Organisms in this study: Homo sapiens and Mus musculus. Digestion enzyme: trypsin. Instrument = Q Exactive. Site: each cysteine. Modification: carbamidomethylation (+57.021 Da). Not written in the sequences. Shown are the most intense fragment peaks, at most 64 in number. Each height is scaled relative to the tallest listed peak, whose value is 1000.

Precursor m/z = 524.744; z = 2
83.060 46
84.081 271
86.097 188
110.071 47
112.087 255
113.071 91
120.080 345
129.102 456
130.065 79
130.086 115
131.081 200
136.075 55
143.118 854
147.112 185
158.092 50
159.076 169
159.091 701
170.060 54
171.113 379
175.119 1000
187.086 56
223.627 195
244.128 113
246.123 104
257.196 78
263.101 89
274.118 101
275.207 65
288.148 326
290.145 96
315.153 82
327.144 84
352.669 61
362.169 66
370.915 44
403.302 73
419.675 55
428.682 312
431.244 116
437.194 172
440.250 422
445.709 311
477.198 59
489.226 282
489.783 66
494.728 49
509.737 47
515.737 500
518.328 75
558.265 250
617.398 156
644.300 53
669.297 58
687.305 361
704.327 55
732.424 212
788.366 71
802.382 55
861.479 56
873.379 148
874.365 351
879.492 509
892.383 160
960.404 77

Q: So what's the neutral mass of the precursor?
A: Result 1047.473 Da; calc: (m/z − 1.00728) × 2.

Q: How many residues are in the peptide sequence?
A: The peptide is 8 residues long.

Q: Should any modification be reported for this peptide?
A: No.

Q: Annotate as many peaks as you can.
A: y1+ (175.119), imm. W (159.091), precursor-H2O++ (515.737), y5-NH3+ (687.305), b7+ (874.365), y4++ (288.148), b7-H2O++ (428.682), y6++ (445.709), y7++ (489.226), imm. R-NH3 (112.087), y4-NH3+ (558.265), a2+ (131.081), y6-NH3++ (437.194), b2+ (159.076), y6-NH3+ (873.379), int SW-CO (246.123), int SW (274.118), y2+ (290.145), b3-H2O+ (327.144), y7-NH3+ (960.404), y5++ (352.669), y5+ (704.327), y1-NH3+ (158.092)

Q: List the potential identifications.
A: ASWEERDR
Reliability: 0.99
Looks chimeric with: AVFDVDKKK [z=2] - y1+ (147.112), b2+ (171.113), y2+ (275.207), y3+ (403.302), y4+ (518.328), y5+ (617.398), y6+ (732.424), y7+ (879.492)